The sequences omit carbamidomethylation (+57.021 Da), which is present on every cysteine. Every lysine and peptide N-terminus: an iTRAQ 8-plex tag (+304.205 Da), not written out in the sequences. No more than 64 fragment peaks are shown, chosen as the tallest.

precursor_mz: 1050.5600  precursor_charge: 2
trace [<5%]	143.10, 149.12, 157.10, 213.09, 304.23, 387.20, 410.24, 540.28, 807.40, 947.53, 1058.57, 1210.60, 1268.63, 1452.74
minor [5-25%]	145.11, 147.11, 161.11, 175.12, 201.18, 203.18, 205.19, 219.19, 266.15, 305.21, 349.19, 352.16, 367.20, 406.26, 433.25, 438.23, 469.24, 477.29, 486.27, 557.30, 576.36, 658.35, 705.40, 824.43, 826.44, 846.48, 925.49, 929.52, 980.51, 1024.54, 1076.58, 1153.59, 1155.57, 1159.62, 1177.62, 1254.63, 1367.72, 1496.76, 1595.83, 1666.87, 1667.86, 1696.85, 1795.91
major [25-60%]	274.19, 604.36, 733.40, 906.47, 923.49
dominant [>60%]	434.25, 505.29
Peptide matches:
1. EAVELTETPPATAPDRV, probability 0.99
Mods: only the fixed ones; Calculated monoisotopic mass: 2099.1053 Da; Source protein: Uncharacterized protein (PTTT1_LOCUS3688, A0A8J9X132); Residues: 606-622; Neutral mass: 2099.105 Da
Annotation: 274.19 = y(2) +RV | 486.27 = y(4) +PD | 557.30 = y(5) +A | 658.35 = y(6) +T | 826.44 = y(8) +PA | 923.49 = y(9) +P | 1024.54 = y(10) +T | 1153.59 = y(11) +E | 1254.63 = y(12) +T | 1367.72 = y(13) +L | 1496.76 = y(14) +E | 1595.83 = y(15) +V | 1666.87 = y(16) +A | 434.25 = b(1) +E | 505.29 = b(2) +A | 604.36 = b(3) +V | 733.40 = b(4) +E | 846.48 = b(5) +L | 947.53 = b(6) +T | 1076.58 = b(7) +E | 1177.62 = b(8) +T | 469.24 = y(4)-NH3 | 540.28 = y(5)-NH3 | 906.47 = y(9)-NH3 | 929.52 = b(6)-H2O | 1058.57 = b(7)-H2O | 1159.62 = b(8)-H2O | 406.26 = a(1) | 477.29 = a(2) | 576.36 = a(3) | 705.40 = a(4) | 213.09 = PD internal | 266.15 = PPA internal | 367.20 = TPPA internal | 438.23 = PPATA internal | 305.21 = intact tag | 1667.86 = y(16) isotope

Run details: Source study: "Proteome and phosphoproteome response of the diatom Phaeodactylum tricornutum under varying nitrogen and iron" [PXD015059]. The sample is from Phaeodactylum tricornutum. Proteolysis was carried out with trypsin. Mass spectrometer: LTQ Orbitrap Velos.